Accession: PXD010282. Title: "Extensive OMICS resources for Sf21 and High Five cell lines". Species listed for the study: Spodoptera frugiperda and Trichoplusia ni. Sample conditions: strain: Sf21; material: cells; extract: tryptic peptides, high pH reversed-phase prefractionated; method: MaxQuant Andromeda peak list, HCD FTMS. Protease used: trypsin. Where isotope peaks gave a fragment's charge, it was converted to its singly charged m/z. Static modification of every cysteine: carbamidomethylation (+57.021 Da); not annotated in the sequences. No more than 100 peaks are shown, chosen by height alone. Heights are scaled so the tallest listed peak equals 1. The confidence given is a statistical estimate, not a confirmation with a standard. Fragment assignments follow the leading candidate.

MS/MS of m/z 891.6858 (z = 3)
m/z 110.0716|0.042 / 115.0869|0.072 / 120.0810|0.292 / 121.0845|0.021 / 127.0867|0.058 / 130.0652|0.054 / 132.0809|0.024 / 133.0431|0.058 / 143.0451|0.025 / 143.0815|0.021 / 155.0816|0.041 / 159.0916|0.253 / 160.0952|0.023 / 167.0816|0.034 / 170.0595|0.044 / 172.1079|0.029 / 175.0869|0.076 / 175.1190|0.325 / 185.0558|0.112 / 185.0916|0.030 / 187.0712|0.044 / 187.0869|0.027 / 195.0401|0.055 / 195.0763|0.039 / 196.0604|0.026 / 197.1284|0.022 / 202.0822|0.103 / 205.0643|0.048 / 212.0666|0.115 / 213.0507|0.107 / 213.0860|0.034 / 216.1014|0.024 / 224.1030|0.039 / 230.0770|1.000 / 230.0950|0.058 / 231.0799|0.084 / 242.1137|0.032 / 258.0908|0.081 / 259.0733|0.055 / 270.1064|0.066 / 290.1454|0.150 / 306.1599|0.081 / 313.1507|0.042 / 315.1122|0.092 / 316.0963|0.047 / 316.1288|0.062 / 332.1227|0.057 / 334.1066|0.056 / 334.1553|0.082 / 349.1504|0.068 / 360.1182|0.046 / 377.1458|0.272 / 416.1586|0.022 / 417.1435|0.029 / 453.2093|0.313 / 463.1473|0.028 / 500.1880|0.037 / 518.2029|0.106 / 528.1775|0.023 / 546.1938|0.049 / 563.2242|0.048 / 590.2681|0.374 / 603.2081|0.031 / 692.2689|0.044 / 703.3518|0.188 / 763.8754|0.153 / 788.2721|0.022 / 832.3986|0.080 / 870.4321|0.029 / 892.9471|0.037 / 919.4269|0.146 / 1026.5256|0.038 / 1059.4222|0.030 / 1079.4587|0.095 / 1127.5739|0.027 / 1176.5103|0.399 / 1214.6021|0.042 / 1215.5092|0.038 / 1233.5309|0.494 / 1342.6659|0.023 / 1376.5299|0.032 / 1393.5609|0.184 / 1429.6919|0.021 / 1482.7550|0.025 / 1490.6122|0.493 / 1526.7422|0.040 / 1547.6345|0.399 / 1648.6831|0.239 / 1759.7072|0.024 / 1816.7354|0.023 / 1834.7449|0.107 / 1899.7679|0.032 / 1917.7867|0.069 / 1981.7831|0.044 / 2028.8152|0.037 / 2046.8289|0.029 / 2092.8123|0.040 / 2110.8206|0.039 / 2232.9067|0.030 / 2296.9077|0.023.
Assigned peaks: 230.0770: b(2), 1233.5309: y(10), 1490.6122: y(12), 1547.6345: y(13), 1176.5103: y(9), 590.2681: y(4), 175.1190: y(1), 453.2093: y(3), 120.0810: immonium F, 377.1458: b(3), 159.0916: immonium W, 1648.6831: y(14), 703.3518: y(5), 1393.5609: y(11), 290.1454: y(2), 919.4269: y(7), 212.0666: b(2)-H2O, 1834.7449: y(16), 213.0507: b(2)-NH3, 202.0822: a(2), 1079.4587: y(8), 315.1122: int. GPC, 231.0799: b(2) iso1, 334.1553: int. FW, 306.1599: int. FW-CO, 258.0908: int. PC, 832.3986: y(6), 1917.7867: y(17)-CH4SO, 349.1504: a(3), 316.1288: int. WE, 133.0431: immonium C(cam), 230.0950: int. PC-CO, 127.0867: int. GP-CO, 334.1066: int. EM[Oxidation]G, 546.1938: b(4)-NH3, 563.2242: b(4), 205.0643: int. M[Oxidation]G, 316.0963: int. EM[Oxidation]G-H2O, 360.1182: b(3)-NH3, 692.2689: b(5), 187.0712: int. GE, 1981.7831: y(17), 110.0716: immonium H, 155.0816: int. GP, 2092.8123: y(18)-H2O, 2110.8206: y(18), 1376.5299: y(11)-NH3, 2232.9067: y(19)-CH4SO, 2046.8289: y(18)-CH4SO, 463.1473: int. EM[Oxidation]GE, 1759.7072: y(15)-H2O, 160.0952: immonium W iso1, 2296.9077: y(19), 1816.7354: y(16)-H2O, 416.1586: int. HYD, 121.0845: immonium F iso1
Proposed peptide: DNFWEM[Oxidation]GETGPCGPCSELHYDR
Estimated probability: 0.99
Calculated mass: 2672.0366 Da
Error: -0.4 ppm
Matched intensity: 81%
Neutral mass: 2672.036 Da